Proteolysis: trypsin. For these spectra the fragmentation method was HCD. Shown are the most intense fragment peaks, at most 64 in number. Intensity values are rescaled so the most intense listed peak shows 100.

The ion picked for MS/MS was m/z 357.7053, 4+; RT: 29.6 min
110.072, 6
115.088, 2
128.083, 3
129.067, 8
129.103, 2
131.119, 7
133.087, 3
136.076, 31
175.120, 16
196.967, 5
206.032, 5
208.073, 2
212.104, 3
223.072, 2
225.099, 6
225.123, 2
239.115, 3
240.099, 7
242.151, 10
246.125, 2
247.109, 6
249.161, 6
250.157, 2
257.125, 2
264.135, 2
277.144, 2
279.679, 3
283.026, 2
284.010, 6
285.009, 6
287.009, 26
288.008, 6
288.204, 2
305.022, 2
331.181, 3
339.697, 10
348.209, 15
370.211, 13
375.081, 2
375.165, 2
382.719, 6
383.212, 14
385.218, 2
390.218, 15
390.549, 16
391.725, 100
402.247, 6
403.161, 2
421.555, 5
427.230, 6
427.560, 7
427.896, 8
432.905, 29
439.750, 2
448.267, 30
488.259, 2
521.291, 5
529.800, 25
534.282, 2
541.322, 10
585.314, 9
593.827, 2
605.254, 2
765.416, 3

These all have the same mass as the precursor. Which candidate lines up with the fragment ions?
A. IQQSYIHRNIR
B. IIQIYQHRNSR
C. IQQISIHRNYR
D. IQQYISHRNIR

D, i.e. IQQYISHRNIR.

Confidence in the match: 99%
Explained peaks: y1+ (175.120) | y2+ (288.204) | y3+ (402.247) | y4++ (279.679) | y5++ (348.209) | y6++ (391.725) | y7++ (448.267) | y8++ (529.800) | y9++ (593.827) | b2+ (242.151) | b3+ (370.211) | y3-NH3+ (385.218) | y4-NH3+ (541.322) | y5-NH3++ (339.697) | y6-NH3+ (765.416) | y6-H2O++ (382.719) | y6-NH3++ (383.212) | y7-NH3++ (439.750) | y8-NH3++ (521.291) | y9-NH3++ (585.314) | b2-NH3+ (225.123) | internal SH (225.099) | internal QQ (257.125) | imm. H (110.072) | imm. Y (136.076)